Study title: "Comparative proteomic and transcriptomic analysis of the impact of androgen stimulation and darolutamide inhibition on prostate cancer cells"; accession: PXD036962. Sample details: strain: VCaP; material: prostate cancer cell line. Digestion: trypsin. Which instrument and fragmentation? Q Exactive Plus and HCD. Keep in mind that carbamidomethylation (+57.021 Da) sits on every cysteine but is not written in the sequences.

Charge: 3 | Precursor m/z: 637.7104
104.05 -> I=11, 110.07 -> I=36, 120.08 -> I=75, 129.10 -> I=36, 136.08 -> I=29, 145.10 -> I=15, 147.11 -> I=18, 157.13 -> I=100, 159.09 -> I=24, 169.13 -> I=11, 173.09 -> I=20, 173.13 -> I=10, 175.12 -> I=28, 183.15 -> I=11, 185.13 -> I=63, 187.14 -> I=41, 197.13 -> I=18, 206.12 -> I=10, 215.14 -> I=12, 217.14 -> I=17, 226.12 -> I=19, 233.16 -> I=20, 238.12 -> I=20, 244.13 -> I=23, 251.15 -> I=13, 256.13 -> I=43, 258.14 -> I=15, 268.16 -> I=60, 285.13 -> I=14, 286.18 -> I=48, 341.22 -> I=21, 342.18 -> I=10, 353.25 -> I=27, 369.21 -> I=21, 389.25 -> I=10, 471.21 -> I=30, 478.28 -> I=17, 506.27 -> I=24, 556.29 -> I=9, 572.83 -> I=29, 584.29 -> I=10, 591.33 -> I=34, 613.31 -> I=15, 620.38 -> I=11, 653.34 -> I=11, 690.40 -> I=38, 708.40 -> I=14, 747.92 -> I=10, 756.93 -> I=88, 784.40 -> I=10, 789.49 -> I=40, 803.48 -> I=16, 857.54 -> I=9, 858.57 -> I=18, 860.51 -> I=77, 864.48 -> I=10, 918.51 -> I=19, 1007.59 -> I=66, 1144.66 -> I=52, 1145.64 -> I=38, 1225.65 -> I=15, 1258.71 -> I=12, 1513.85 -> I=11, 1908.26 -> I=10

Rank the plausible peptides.
ALTLPSALHFASSLLLTR (99%)

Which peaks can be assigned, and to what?
110.07 (imm. H) | 120.08 (imm. F) | 157.13 (a2) | 175.12 (y1) | 185.13 (b2) | 187.14 (int LT-CO) | 197.13 (int LT-H2O) | 215.14 (int LT) | 238.12 (int PSA-H2O) | 251.15 (int LH) | 256.13 (int PSA) | 268.16 (b3-H2O) | 285.13 (int HF) | 286.18 (b3) | 369.21 (int LPSA) | 389.25 (y3) | 506.27 (int PSALH) | 572.83 (y10++) | 653.34 (int PSALHF) | 708.40 (y13++) | 747.92 (y14-H2O++) | 756.93 (y14++) | 789.49 (y7) | 860.51 (y8) | 1007.59 (y9)

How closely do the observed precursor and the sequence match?
theoretical_mz=637.7069; error=+5.5 ppm.

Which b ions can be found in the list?
b2 and b3.

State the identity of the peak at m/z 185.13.
m/z 185.13 is due to b2, that is, the first 2 residues (AL), charge 1+.

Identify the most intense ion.
What appears at m/z 157.13 is a2, namely the first 2 residues (AL), charge 1+, minus CO.